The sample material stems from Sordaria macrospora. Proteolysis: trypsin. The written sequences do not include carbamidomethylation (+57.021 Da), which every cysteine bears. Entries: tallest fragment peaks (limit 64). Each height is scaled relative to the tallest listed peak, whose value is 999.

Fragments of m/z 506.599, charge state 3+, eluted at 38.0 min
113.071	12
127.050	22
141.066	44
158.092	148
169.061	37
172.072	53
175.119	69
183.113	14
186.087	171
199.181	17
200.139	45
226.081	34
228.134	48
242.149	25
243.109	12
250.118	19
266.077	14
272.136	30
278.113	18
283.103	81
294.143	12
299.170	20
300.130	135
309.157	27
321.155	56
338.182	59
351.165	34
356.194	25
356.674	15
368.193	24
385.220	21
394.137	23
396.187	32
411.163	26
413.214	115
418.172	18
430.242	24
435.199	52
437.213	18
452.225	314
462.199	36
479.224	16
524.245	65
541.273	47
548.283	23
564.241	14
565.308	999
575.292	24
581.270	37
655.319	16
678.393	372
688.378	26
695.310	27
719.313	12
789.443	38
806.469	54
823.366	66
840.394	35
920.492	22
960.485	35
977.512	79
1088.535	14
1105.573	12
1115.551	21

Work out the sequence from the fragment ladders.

The neutral mass of the precursor (m/z 506.599, 3+) is 1516.775 Da.

y ladder from the C-terminus, baseline water + proton = 19.018:
y1 175.119: +156.101 = R
y2 338.182: +163.063 = Y
y3 452.225: +114.043 = N
y4 565.308: +113.083 = L/I
y5 678.393: +113.085 = L/I
y7 920.492: +242.099 = possibly N + Q
y8 977.512: +57.020 = G
y9 1105.573: +128.061 = Q
MH+ exceeds the last y ion by 412.21, corresponding to an open gap

In the b series, reading runs from the N-terminus and begins at a proton (1.007):
b2 186.087: +185.080 = possibly A + N, or G + Q
b3 300.130: +114.043 = N
b4 413.214: +113.084 = L/I
b5 541.273: +128.059 = Q
b? 840.394: +299.121 = an open gap

That gives {185.080}NLQG{242.099}LLNYR; these steps do not settle the rest. Each L may be isoleucine.

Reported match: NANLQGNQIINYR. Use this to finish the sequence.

- NA: calculated 185.080, observed 185.080
- NQ: calculated 242.102, observed 242.099
Whole peptide: calculated 1516.775 Da, measured 1516.775.

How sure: 0.99
Peak annotations:
158.09  a2
169.06  b2-17
172.07  internal GN
175.12  y1
186.09  b2
200.14  internal NL-28
228.13  internal NL
242.15  internal LQ
243.11  internal NQ
250.12  internal NY-28
272.14  a3
278.11  internal NY
283.10  b3-17
299.17  internal ANL
300.13  b3
321.16  y2-17
338.18  y2
356.19  internal NLQ
385.22  a4
396.19  b4-17
413.21  b4
435.20  y3-17
452.23  y3
524.25  b5-17
541.27  b5
548.28  y4-17
565.31  y4
581.27  b6-17
678.39  y5
695.31  b7-17
823.37  b8-17
840.39  b8
920.49  y7
960.49  y8-17
977.51  y8
1105.57  y9